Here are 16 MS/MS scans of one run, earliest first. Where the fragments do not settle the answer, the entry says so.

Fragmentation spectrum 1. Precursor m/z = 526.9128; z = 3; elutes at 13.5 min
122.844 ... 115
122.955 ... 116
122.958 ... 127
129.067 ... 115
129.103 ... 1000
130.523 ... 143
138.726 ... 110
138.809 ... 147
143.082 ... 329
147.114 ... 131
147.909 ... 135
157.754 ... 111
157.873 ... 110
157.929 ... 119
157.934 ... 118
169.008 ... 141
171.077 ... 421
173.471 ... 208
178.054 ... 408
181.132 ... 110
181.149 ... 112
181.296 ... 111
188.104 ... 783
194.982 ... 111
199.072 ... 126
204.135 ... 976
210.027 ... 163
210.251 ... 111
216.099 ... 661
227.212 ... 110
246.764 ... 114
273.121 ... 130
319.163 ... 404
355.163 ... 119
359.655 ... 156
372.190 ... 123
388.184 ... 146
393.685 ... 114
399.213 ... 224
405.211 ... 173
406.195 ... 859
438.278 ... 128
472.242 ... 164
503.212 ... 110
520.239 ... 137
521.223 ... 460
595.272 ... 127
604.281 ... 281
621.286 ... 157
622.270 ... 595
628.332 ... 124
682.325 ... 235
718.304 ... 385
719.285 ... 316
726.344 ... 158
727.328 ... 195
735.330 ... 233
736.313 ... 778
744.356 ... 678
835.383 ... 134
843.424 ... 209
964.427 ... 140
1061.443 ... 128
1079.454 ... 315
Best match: NTGVKDEVNTDSN(deam)GK - 0.98
Assignments: 129.10 = y1-H2O; 204.14 = y2; 406.20 = y4; 188.10 = a2; 736.31 = y7; 744.36 = b7; 216.10 = b2; 622.27 = y6; 521.22 = y5; 319.16 = y3; 718.30 = y7-H2O; 719.29 = y7-NH3; 1079.45 = y10; 604.28 = y11++; 682.33 = y13++; 843.42 = b8; 727.33 = b7-NH3; 472.24 = int VKDE; 726.34 = b7-H2O; 359.66 = y7-H2O++; 388.18 = y4-H2O; 964.43 = y9; 835.38 = y8; 147.11 = y1; 273.12 = b3; 1061.44 = y10-H2O; 595.27 = y11-H2O++; 199.07 = b2-NH3; 372.19 = b4; 355.16 = b4-NH3; 503.21 = y5-H2O

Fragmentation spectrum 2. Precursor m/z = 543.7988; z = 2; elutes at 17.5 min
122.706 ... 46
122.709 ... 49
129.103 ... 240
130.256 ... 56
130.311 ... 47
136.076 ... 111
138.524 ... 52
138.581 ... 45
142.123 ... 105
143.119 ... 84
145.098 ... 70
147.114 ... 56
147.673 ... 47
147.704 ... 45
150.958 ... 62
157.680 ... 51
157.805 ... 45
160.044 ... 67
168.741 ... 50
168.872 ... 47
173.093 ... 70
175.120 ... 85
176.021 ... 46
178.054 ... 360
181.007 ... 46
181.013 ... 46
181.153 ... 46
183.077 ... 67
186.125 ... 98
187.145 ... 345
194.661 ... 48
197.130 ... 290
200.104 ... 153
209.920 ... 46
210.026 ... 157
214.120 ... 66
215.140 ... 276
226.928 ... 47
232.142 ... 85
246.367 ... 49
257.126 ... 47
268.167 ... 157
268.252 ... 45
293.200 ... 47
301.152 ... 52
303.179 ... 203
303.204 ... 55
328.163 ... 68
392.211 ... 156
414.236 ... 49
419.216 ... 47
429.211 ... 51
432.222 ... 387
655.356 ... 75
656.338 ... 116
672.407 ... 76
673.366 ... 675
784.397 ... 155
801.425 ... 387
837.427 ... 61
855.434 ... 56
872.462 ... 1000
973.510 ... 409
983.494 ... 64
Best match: ITAQQIEAGR - 0.99
Assignments: 872.46 = y8; 673.37 = y6; 973.51 = y9; 432.22 = y4; 801.43 = y7; 187.15 = a2; 197.13 = b2-H2O; 215.14 = b2; 303.18 = y3; 268.17 = b3-H2O; 392.21 = y7-H2O++; 784.40 = y7-NH3; 200.10 = int AQ; 656.34 = y6-NH3; 175.12 = y1; 232.14 = y2; 655.36 = y6-H2O; 173.09 = int TA; 145.10 = int TA-CO; 328.16 = int AQQ; 855.43 = y8-NH3; 301.15 = int TAQ; 429.21 = int TAQQ; 414.24 = b4; 257.13 = int QQ

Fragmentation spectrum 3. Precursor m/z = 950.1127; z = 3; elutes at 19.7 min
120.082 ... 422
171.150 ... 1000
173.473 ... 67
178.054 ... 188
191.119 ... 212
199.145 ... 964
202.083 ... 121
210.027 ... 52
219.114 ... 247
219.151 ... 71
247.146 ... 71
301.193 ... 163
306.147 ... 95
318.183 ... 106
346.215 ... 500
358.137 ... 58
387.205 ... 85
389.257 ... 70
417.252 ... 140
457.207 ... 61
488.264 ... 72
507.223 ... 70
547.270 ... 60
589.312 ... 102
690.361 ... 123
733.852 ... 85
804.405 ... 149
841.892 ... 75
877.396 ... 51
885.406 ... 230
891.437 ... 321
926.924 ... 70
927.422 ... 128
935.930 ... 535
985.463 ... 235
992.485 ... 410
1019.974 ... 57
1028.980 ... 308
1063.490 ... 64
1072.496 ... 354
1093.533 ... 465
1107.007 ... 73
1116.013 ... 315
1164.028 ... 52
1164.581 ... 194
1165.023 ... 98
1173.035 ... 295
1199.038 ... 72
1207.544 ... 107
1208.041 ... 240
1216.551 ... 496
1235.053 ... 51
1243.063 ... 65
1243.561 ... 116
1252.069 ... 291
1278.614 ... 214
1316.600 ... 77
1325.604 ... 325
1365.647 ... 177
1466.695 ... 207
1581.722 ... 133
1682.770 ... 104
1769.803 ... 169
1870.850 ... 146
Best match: VVFASNSSSVTSTDTSNATTSNTTH(cam)FK - 0.75
Assignments: 171.15 = a2; 199.15 = b2; 935.93 = y17++; 346.22 = b3; 1216.55 = y23++; 1093.53 = y9; 120.08 = immonium F; 992.49 = y8; 1072.50 = y20++; 1325.60 = y25++; 891.44 = y7; 1116.01 = y21++; 1028.98 = y19++; 1173.04 = y22++; 1252.07 = y24++; 219.11 = int FA; 1208.04 = y23-NH3++; 985.46 = y18++; 885.41 = y16++; 1278.61 = y11; 191.12 = int FA-CO; 1466.70 = y13; 1164.58 = y10; 1365.65 = y12; 1769.80 = y16; 804.41 = y6; 1870.85 = y17; 417.25 = b4; 1581.72 = y14; 927.42 = y17-NH3++; 690.36 = y5; 202.08 = int SN; 1243.56 = y24-NH3++; 1207.54 = y23-H2O++; 318.18 = int VFA; 1682.77 = y15; 589.31 = y4; 306.15 = int FAS; 733.85 = y13++; 1316.60 = y25-H2O++; 841.89 = y15++; 1107.01 = y21-H2O++; 488.26 = y3; 219.15 = int VF-CO; 247.15 = int VF; 926.92 = y17-H2O++; 389.26 = a4; 1243.06 = y24-H2O++; 1063.49 = y20-H2O++; 547.27 = y9++; 1019.97 = y19-H2O++; 1164.03 = y22-H2O++

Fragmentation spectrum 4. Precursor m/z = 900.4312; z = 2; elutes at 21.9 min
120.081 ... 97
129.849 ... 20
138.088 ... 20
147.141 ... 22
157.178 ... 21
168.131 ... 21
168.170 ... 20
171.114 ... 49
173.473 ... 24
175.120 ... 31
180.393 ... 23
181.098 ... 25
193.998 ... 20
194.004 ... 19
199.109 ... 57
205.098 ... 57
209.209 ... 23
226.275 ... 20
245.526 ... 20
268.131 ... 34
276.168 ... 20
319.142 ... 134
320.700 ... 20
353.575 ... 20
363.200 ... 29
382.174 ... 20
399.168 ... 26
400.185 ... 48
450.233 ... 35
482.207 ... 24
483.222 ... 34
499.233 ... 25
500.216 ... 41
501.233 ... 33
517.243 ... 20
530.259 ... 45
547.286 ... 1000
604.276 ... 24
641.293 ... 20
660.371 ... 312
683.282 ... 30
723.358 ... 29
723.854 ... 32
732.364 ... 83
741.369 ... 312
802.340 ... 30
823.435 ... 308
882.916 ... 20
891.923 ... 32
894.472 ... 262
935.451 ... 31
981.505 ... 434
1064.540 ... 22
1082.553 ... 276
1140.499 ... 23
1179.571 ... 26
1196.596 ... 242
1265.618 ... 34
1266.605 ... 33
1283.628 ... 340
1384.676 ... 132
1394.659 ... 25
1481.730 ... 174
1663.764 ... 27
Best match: FGNPTSNTSAYLPSSTR - 0.99
Assignments: 547.29 = y5; 981.51 = y9; 1283.63 = y12; 741.37 = y14++; 660.37 = y6; 823.44 = y7; 1082.55 = y10; 894.47 = y8; 1196.60 = y11; 1481.73 = y14; 319.14 = b3; 1384.68 = y13; 120.08 = immonium F; 732.36 = y14-H2O++; 205.10 = b2; 199.11 = int PT; 171.11 = int PT-CO; 400.19 = int NPTS; 530.26 = y5-NH3; 500.22 = b5-NH3; 450.23 = y4; 1265.62 = y12-H2O; 501.23 = int PTSNT; 1266.61 = y12-NH3; 891.92 = precursor-NH3++; 175.12 = y1; 802.34 = b8-NH3; 363.20 = y3; 399.17 = b4-NH3; 1179.57 = y11-NH3; 181.10 = int PT-H2O; 499.23 = b5-H2O; 604.28 = b6; 1140.50 = b11; 1064.54 = y10-H2O; 276.17 = y2; 517.24 = b5

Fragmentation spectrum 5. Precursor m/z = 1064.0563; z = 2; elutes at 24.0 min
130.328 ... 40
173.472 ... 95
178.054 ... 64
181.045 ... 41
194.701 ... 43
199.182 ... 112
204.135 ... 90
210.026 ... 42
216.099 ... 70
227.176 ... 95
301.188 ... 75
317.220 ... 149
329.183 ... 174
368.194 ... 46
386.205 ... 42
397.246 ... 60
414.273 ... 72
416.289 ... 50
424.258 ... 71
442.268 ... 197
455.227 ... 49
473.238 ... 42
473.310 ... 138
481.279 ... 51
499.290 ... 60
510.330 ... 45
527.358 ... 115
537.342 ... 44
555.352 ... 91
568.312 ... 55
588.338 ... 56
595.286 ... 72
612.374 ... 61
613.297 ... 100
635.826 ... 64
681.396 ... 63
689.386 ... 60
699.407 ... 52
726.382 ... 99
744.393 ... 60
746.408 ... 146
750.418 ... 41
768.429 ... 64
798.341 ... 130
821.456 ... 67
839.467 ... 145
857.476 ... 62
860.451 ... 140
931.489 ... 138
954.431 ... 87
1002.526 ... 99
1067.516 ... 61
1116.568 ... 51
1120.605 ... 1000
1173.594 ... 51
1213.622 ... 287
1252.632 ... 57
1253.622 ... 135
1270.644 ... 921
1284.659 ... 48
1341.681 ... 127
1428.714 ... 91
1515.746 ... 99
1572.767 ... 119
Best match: unknown

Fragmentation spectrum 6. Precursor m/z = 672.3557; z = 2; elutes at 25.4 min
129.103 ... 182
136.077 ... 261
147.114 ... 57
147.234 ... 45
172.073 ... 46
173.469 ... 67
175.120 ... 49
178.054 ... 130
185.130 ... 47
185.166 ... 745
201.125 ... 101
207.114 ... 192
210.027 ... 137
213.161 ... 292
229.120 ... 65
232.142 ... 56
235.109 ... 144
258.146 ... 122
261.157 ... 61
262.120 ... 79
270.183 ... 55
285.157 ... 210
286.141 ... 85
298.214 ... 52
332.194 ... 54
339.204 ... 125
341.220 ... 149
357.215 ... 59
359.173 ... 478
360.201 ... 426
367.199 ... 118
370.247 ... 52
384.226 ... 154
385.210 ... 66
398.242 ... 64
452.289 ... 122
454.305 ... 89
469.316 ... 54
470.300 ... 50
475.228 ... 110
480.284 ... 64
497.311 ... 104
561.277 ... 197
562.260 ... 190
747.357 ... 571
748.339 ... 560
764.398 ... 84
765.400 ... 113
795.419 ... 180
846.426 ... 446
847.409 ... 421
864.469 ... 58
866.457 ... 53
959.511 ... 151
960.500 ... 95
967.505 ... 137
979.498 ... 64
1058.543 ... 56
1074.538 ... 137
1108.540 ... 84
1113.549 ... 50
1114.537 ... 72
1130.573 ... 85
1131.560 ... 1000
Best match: VIGNLVWSN(deam)QGR - 0.99
Assignments: 1131.56 = y10; 185.17 = a2; 748.34 = y6; 360.20 = y3; 847.41 = y7; 213.16 = b2; 285.16 = int IGN; 562.26 = y5; 384.23 = b4; 1074.54 = y9; 367.20 = b4-NH3; 475.23 = y4; 497.31 = b5; 960.50 = y8; 1114.54 = y10-NH3; 480.28 = b5-NH3; 398.24 = int IGNL; 232.14 = y2; 270.18 = b3; 469.32 = a5; 1113.55 = y10-H2O; 175.12 = y1; 172.07 = int GN

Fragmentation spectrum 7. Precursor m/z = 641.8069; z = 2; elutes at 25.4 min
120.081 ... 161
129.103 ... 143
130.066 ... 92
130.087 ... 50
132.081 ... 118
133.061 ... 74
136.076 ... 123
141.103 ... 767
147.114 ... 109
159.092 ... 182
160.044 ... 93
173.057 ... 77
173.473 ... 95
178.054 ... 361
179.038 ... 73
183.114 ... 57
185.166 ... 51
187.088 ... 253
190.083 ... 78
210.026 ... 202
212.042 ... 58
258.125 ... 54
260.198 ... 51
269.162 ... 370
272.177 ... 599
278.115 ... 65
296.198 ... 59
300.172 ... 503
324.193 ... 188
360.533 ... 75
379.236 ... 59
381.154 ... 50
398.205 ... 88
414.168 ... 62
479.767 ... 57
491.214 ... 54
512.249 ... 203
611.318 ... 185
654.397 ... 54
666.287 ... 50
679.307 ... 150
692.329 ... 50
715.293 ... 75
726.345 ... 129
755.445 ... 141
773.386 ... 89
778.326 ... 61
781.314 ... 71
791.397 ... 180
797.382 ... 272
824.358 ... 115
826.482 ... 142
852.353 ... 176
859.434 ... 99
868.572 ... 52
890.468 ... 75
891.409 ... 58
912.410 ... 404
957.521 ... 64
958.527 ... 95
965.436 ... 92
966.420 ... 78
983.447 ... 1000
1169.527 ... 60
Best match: LWADADVNEHL - 0.99
Assignments: 983.45 = y9; 272.18 = a2; 300.17 = b2; 912.41 = y8; 269.16 = y2; 797.38 = y7; 512.25 = y4; 611.32 = y5; 159.09 = immonium W; 726.35 = y6; 965.44 = y9-H2O; 398.21 = y3; 966.42 = y9-NH3; 1169.53 = y10; 258.13 = int WA; 381.15 = int NEH

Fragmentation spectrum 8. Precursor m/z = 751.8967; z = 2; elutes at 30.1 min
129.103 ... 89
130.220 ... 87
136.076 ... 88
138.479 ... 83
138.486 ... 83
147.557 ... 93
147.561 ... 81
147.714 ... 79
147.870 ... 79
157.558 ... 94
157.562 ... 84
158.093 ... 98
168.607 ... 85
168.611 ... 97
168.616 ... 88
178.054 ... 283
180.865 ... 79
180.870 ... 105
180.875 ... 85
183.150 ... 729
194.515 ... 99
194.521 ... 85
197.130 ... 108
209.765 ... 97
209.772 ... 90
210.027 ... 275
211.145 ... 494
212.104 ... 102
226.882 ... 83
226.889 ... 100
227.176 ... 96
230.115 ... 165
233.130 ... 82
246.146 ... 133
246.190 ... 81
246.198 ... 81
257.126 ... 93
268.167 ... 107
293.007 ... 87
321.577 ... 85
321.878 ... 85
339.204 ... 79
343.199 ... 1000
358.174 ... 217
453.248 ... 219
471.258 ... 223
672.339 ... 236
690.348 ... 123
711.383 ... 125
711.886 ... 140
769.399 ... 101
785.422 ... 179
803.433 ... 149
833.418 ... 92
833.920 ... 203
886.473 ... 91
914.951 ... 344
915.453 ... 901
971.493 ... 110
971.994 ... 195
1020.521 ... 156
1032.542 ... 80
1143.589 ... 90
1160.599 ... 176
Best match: ATGPYSLITQQPLGG - 0.90
Assignments: 343.20 = y4; 672.34 = b7-H2O; 471.26 = y5; 358.17 = int TQQ; 785.42 = b8-H2O; 1160.60 = b11; 230.12 = b3; 803.43 = b8; 246.15 = y3; 690.35 = b7; 268.17 = int PLG; 212.10 = b3-H2O; 886.47 = b9-H2O; 136.08 = immonium Y; 1032.54 = b10; 339.20 = int QPL

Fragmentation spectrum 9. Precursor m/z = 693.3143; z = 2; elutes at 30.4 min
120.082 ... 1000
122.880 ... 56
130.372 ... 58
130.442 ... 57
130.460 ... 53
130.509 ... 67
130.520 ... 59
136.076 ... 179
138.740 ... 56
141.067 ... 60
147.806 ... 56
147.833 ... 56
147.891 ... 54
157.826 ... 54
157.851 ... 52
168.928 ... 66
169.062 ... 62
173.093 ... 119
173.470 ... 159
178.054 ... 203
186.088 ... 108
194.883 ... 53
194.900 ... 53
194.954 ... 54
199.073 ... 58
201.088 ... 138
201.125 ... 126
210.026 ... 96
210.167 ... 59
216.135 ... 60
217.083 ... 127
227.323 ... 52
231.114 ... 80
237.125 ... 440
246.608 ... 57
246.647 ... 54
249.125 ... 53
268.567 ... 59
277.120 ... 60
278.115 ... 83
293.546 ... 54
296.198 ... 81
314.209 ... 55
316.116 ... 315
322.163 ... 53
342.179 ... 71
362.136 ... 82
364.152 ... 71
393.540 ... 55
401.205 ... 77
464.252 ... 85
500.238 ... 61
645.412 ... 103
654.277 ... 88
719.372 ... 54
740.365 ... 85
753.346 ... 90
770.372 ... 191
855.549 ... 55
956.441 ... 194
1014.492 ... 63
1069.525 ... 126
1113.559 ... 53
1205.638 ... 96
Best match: AEDIAGNVYSEFA - 0.80
Assignments: 120.08 = immonium F; 237.13 = y2; 316.12 = b3; 770.37 = b8; 136.08 = immonium Y; 201.09 = b2; 173.09 = a2; 753.35 = b8-NH3; 654.28 = b7-NH3; 342.18 = int AGNV; 364.15 = int SEF; 500.24 = b5

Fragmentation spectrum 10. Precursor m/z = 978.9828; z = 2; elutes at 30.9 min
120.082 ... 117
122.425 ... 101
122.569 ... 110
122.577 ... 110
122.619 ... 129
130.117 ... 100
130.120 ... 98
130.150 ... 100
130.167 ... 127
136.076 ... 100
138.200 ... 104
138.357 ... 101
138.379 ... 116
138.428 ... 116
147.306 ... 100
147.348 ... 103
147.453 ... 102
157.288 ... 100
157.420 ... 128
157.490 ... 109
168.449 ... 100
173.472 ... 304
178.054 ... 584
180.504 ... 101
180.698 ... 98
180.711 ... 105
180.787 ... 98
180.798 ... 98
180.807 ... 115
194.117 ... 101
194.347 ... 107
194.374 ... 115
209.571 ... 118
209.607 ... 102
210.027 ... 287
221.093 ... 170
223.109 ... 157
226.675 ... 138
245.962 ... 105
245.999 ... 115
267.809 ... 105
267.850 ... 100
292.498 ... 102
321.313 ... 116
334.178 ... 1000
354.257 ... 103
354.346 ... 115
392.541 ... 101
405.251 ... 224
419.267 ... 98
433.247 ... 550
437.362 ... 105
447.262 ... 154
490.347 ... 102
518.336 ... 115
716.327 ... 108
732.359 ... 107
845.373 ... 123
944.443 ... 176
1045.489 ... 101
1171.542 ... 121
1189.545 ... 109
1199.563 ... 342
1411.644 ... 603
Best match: GYIVLPDPYDKEVTGSFG - 0.90
Assignments: 334.18 = b3; 1411.64 = y13; 433.25 = b4; 1199.56 = y11; 405.25 = a4; 221.09 = b2; 223.11 = y2; 120.08 = immonium F; 716.33 = int PDPYDK; 732.36 = int PYDKEV; 136.08 = immonium Y

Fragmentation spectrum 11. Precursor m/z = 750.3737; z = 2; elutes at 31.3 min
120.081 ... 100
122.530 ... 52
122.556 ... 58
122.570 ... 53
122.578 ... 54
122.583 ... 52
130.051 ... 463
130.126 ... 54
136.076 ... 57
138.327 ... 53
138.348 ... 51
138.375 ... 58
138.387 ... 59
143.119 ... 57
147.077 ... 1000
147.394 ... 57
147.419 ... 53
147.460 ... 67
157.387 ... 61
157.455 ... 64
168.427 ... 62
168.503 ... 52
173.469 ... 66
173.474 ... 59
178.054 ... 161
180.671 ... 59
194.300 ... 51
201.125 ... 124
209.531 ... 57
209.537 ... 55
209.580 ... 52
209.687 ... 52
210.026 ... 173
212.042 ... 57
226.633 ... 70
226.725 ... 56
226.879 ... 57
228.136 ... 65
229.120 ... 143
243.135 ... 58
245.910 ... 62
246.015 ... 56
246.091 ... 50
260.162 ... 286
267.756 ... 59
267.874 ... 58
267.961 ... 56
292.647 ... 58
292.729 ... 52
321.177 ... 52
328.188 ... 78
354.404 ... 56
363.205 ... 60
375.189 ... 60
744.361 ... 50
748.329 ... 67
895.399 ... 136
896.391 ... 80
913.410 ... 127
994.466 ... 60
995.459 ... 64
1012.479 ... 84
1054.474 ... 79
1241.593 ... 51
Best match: VAGYSNSSFVIDLQ - 0.90
Assignments: 147.08 = y1; 130.05 = y1-NH3; 260.16 = y2; 229.12 = int ID; 895.40 = b9-H2O; 913.41 = b9; 201.13 = int ID-CO; 120.08 = immonium F; 1012.48 = b10; 896.39 = b9-NH3; 328.19 = int VID; 748.33 = b8-H2O; 228.14 = b3; 995.46 = b10-NH3; 994.47 = b10-H2O; 375.19 = y3; 243.14 = y2-NH3; 143.12 = a2; 136.08 = immonium Y

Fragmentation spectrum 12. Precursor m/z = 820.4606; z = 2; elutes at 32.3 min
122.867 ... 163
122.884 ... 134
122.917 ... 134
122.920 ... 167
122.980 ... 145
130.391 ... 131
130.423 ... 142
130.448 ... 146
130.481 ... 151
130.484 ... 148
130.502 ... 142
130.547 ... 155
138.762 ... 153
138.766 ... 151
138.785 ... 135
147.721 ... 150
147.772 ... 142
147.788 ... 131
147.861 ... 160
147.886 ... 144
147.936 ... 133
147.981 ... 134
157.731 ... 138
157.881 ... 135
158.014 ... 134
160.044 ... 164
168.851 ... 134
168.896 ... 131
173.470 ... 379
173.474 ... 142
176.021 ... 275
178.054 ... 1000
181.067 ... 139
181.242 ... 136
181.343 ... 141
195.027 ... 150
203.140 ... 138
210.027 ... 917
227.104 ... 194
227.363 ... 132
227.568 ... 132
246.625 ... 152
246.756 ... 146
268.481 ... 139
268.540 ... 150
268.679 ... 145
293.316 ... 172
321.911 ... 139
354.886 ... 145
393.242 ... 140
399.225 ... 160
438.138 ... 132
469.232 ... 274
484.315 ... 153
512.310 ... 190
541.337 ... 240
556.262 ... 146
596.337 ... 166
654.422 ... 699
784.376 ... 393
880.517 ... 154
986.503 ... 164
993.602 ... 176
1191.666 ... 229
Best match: (cam)-LKEIIPEIESVELA - 0.40
Assignments: 654.42 = b5; 541.34 = b4; 1191.67 = b10-H2O; 993.60 = b8; 596.34 = b10-H2O++; 986.50 = y9; 880.52 = b7; 203.14 = y2

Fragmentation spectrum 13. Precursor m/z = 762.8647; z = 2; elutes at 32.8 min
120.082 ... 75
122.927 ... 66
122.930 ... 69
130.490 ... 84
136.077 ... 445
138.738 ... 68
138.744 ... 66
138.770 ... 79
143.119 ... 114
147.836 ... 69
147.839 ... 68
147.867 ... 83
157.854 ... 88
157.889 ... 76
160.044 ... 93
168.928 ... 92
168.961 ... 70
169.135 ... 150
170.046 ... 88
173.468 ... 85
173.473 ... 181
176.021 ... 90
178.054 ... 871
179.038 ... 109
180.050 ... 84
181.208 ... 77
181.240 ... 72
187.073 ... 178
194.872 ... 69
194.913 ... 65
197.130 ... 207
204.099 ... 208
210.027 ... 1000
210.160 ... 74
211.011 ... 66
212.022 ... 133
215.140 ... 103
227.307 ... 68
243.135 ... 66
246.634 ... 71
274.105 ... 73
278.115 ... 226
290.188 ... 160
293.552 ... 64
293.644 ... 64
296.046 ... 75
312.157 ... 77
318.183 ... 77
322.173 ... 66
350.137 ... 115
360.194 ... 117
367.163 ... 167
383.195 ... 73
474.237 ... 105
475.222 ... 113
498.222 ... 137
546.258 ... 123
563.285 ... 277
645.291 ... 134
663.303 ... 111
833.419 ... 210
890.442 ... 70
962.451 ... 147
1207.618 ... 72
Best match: ELSADFLGEPVYNA - 0.90
Assignments: 136.08 = immonium Y; 563.29 = y5; 204.10 = y2; 187.07 = y2-NH3; 367.16 = y3; 962.45 = b9; 498.22 = b5-H2O; 645.29 = b6-H2O; 546.26 = y5-NH3; 360.19 = int PVY; 350.14 = y3-NH3; 663.30 = b6; 474.24 = int PVYN; 215.14 = a2; 312.16 = b3-H2O; 318.18 = int FLG; 120.08 = immonium F; 274.11 = int SAD; 383.20 = b4-H2O; 243.14 = b2

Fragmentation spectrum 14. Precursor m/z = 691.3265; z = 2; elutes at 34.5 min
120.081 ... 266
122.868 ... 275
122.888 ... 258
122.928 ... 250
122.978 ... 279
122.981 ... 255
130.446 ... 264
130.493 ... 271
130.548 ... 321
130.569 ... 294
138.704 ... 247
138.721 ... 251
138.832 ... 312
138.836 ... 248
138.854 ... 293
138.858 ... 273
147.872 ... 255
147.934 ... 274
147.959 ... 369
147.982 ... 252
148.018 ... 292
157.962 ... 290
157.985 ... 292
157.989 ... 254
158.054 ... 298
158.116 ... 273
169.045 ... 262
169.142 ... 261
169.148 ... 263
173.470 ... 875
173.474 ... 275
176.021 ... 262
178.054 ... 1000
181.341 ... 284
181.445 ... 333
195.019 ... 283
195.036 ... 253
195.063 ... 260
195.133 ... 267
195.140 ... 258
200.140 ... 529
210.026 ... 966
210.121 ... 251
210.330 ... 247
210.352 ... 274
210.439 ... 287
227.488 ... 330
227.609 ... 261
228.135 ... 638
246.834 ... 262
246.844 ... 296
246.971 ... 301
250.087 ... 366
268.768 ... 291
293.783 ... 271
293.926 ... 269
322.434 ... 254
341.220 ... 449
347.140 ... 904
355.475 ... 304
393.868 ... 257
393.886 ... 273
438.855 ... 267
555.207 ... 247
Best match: no peptide assigned

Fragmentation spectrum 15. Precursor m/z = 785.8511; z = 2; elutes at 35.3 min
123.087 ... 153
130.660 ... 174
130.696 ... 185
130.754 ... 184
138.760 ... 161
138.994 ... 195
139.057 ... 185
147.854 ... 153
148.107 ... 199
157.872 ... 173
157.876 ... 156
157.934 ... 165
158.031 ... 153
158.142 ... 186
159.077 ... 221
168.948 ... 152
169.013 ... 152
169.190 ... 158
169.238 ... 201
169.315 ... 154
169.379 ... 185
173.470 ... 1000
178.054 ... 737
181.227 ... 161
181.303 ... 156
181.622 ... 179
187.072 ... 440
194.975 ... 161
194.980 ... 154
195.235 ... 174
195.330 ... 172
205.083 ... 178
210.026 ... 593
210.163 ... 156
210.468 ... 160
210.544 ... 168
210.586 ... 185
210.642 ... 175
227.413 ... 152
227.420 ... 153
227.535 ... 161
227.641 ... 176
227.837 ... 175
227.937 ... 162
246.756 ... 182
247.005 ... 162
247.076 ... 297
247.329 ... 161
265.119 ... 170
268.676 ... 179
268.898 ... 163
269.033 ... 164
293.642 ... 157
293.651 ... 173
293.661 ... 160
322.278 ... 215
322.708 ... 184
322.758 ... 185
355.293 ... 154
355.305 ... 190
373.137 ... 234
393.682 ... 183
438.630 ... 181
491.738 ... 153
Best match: DAADVTGITYIMDAD - 0.30
Assignments: 187.07 = b2; 373.14 = b4; 159.08 = a2; 205.08 = y2

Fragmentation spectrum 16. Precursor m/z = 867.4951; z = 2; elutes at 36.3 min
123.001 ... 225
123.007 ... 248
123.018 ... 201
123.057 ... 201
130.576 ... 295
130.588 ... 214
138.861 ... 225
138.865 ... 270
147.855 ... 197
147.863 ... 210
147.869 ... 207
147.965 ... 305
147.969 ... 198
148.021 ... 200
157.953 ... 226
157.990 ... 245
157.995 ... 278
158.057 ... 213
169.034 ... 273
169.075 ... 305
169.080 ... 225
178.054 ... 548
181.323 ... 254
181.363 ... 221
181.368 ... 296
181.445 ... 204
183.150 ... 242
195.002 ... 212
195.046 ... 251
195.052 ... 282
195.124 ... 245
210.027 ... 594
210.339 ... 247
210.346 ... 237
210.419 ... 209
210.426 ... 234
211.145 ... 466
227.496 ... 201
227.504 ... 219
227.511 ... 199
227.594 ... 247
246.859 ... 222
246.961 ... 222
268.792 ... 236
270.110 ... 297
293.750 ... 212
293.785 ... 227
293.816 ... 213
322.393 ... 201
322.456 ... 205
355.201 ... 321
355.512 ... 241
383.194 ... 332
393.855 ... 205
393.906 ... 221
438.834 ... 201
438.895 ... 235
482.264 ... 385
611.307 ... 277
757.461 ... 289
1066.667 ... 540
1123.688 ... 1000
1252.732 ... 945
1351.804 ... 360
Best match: GDPLVEGPLVLQDILR - 0.90
Assignments: 1123.69 = y10; 1252.73 = y11; 1066.67 = y9; 482.26 = b5; 1351.80 = y12; 383.19 = b4; 355.20 = a4; 270.11 = b3; 757.46 = y6; 611.31 = b6

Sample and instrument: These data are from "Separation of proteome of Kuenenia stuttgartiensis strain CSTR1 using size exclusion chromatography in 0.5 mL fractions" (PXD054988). Sample origin: Candidatus Kuenenia stuttgartensis. The sample: run type: fraction series; strain: CSTR1; material: cell extract; extract: size exclusion fraction F4 (0.5 mL); fraction: F4. Proteolysis was carried out with trypsin. Instrument: Orbitrap Fusion (fragmentation by HCD).